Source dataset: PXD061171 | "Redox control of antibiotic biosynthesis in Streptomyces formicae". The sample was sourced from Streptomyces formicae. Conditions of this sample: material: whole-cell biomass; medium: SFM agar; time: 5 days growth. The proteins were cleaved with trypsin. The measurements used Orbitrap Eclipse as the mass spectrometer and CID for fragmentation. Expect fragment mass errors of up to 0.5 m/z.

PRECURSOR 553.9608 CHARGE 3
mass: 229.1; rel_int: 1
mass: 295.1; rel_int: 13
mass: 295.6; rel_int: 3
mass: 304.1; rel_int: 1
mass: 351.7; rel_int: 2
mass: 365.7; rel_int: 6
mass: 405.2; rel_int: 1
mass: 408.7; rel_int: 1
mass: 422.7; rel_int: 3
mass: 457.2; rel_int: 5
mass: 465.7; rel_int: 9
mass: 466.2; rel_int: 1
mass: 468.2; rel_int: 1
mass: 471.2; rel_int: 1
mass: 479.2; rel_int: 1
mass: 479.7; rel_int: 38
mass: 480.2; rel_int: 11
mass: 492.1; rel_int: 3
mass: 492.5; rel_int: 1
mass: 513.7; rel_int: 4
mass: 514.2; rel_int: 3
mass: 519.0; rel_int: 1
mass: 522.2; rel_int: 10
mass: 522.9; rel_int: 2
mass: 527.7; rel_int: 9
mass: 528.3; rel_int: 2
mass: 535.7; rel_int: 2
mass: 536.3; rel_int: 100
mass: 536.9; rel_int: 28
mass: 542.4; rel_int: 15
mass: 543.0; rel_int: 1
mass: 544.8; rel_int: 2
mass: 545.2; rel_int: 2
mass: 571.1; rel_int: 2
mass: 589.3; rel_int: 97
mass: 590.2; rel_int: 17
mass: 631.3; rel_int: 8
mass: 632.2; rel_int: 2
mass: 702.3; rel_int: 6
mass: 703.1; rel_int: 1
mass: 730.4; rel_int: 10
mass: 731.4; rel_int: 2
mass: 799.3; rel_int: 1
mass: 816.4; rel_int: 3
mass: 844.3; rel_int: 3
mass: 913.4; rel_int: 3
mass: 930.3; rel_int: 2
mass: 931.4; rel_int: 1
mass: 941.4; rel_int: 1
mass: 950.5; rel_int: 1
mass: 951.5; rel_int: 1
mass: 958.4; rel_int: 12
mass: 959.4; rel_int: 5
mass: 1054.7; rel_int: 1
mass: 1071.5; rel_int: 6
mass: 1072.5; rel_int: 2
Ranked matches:
* (tmtpro)-YYVNNLPSTER: confident
PTMs: a TMTpro tag on the N-terminus
Calculated monoisotopic mass: 1658.8589 Da
Matched intensity: 75%
Protein: Aminopeptidase Y (Arg, Lys, Leu preference) (KY5_6276c, A0A291QII5)
Residues: 184-194
Precursor neutral mass: 1658.861 Da
Order not fixed by the main ion series: Y1-Y2, S8-R11
Ion assignments: 295.1 -> y(5)++, 365.7 -> b(3)++, 465.7 -> y(8)++, 479.7 -> b(5)++, 492.1 -> y(4), 527.7 -> b(6)-H2O++ or b(6)-NH3++, 536.3 -> b(6)++, 589.3 -> y(5), 590.2 -> y(5) 13C, 631.3 -> b(2), 632.2 -> b(2) 13C, 702.3 -> y(6), 730.4 -> b(3), 731.4 -> b(3) 13C, 816.4 -> y(7), 844.3 -> b(4), 913.4 -> y(8)-NH3, 958.4 -> b(5), 959.4 -> b(5) 13C, 1071.5 -> b(6), 1072.5 -> b(6) 13C